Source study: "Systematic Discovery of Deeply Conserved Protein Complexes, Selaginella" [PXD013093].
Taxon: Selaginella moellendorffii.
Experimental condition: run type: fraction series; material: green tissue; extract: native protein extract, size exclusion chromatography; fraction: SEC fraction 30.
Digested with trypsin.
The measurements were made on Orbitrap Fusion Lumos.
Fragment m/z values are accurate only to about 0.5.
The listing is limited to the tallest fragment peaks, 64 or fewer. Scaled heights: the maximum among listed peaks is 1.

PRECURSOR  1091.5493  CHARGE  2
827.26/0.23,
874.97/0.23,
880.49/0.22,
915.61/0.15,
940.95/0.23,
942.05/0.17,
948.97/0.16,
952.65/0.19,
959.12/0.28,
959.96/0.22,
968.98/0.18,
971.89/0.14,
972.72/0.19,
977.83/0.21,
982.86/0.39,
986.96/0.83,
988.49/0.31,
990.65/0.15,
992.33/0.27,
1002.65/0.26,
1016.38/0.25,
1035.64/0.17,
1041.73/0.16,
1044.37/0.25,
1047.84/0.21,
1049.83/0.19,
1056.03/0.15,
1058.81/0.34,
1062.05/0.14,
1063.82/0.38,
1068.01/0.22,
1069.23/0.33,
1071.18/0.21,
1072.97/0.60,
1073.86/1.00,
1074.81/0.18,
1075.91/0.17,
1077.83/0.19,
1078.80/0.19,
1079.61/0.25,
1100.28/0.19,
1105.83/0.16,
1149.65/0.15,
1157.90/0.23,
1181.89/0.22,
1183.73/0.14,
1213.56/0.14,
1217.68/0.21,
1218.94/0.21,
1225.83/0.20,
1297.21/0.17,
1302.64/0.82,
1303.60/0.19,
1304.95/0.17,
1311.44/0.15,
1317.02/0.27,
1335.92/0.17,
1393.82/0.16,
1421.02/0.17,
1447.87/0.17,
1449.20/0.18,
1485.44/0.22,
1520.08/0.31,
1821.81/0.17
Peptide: YRDEVSELITELAAAASSEK
Confidence: 0.90
Modified residues: none
Formula: C93H152N24O36
Theoretical neutral mass: 2181.0801 Da
Explained intensity: 5%
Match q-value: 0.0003
Observed mass: 2181.084 Da
Residues the ladder does not order: Y1-V5, S6-I9, T10-E11, L12-K20
Ions assigned: 1077.83 (y11 or a9) | 1105.83 (b9) | 1335.92 (b11) | 1520.08 (y15)